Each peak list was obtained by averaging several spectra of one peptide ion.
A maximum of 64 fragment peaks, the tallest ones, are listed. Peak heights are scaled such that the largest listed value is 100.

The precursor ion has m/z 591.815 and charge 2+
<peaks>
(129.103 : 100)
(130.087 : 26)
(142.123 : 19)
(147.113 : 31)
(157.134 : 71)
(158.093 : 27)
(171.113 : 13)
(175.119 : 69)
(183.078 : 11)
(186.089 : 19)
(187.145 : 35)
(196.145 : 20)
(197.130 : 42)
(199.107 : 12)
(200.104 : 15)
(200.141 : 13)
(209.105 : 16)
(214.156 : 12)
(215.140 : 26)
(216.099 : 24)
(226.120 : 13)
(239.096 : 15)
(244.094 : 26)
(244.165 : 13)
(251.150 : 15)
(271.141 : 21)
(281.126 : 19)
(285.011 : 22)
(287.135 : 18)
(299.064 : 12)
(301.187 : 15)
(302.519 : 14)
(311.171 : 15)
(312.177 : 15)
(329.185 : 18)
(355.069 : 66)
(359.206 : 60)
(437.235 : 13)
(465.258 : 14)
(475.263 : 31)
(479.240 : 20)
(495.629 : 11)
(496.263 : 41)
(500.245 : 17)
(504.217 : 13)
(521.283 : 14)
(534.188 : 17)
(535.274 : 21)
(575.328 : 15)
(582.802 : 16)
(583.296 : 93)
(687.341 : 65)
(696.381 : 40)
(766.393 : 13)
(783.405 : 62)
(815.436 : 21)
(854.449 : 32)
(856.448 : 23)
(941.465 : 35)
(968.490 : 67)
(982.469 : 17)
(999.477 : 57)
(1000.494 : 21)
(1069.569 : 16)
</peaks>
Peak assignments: 175.119 -> y1+, 359.206 -> y3+, 496.263 -> y4+, 583.296 -> y5+, 696.381 -> y6+, 783.405 -> y7+, 854.449 -> y8+, 968.490 -> y9+, 535.274 -> y10++, 215.140 -> b2+, 329.185 -> b3+, 158.093 -> y1-NH3+, 479.240 -> y4-NH3+, 766.393 -> y7-NH3+, 197.130 -> b2-H2O+, 311.171 -> b3-H2O+, 187.145 -> a2+, 301.187 -> a3+, 582.802 -> precursor-H2O++, 186.089 -> int(NA), 216.099 -> int(TN), 287.135 -> int(TNA)
Sequences that fit:
1) ITNASLSHPSR | 0.99
Elemental formula: C49H83N17O17
Bond coverage: 9 of 10
Protein match: Probable phospholipid transport protein YdbH (ydbH, P52645)
Position in protein: 74-84
Residues the ladder does not order: P9-S10

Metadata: Species: Escherichia coli. Ions fragmented via HCD.